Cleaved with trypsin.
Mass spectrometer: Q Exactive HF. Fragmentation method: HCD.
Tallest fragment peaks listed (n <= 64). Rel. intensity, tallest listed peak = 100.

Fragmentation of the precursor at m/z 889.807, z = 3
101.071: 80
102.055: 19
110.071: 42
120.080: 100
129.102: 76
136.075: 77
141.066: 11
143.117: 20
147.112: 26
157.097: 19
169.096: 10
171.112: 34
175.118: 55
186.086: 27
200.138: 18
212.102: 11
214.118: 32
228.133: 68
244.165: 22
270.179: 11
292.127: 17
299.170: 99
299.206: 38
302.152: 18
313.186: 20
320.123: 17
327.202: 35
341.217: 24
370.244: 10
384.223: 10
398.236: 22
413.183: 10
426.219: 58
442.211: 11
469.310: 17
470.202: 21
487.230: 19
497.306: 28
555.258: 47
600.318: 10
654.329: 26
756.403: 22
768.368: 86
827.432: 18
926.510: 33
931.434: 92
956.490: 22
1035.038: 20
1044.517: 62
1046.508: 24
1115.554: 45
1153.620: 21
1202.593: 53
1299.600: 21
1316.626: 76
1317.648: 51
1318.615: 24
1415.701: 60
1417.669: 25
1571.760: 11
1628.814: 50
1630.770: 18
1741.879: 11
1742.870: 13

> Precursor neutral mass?
A neutral mass of 2666.399 Da follows from (m/z − 1.00728) × 3.

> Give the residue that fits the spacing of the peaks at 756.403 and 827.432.
The distance between the peaks is 71.029, which fits the residue mass of alanine (A), 71.037.

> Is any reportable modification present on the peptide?
The answer is no.

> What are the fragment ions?
101.071 = imm. Q; 102.055 = imm. E; 110.071 = imm. H; 129.102 = int(GV-CO); 136.075 = imm. Y; 143.117 = a2; 157.097 = int(GV); 171.112 = b2; 175.118 = y1; 186.086 = int(GQ); 214.118 = int(VN); 228.133 = int(GLG); 270.179 = int(LGV); 299.170 = b3; 302.152 = int(MGL); 313.186 = int(VVN); 327.202 = int(GLGV); 341.217 = int(LGVA); 413.183 = b4-NH3; 426.219 = y4; 470.202 = b5-NH3; 487.230 = b5; 555.258 = y5; 600.318 = b6; 654.329 = y6; 756.403 = b8; 768.368 = y7; 827.432 = b9; 926.510 = b10; 931.434 = y8; 956.490 = y19 2+; 1044.517 = y9; 1115.554 = y10; 1153.620 = b13; 1202.593 = y11; 1299.600 = y12-NH3; 1316.626 = y12; 1415.701 = y13; 1628.814 = y16; 1741.879 = y17; 1742.870 = y17 M+1

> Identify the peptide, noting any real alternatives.
IGQMGLGVAVLGGVVNSALYNVEGGHR - almost certain, 99%

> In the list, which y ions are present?
y1, y4, y5, y6, y7, y8, y9, y10, y11, y12, y13, y16, y17 and y19.

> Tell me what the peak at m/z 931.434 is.
m/z 931.434 is assigned as y8, that is, the last 8 residues (YNVEGGHR), charge 1+.

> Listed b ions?
b2, b3, b5, b6, b8, b9, b10 and b13.

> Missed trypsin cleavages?
No missed sites.